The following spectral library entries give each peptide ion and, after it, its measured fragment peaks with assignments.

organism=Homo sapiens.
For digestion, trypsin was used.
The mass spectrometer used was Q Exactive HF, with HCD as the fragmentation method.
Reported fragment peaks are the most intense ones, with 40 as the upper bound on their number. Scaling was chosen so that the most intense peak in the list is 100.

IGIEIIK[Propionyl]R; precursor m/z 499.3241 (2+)
BEGIN PEAKS
70.066, 13
72.082, 14
81.042, 4
84.082, 10
86.097, 100 "L/I immonium"
120.081, 4
129.103, 5
136.076, 7
140.108, 13
143.119, 8 "a2"
171.114, 7 "b2"
175.120, 16 "y1"
197.129, 3
199.181, 3
215.139, 6 "internal-IE-CO"
216.674, 5
243.136, 6 "internal-IE"
255.146, 10
272.173, 9
274.651, 4
284.197, 3 "b3"
288.650, 6
300.156, 4 "internal-GIE"
303.235, 8
338.184, 5
342.215, 4 "y2-NH3"
359.242, 6 "y2"
370.184, 3
413.239, 4 "b4"
472.324, 15 "y3"
576.291, 5
585.410, 21 "y4"
587.392, 11
672.383, 3
686.461, 4
696.445, 4 "y5-H2O"
714.454, 31 "y5"
739.353, 3
827.543, 7 "y6"
884.559, 30 "y7"
END PEAKS
Posterior probability: 90%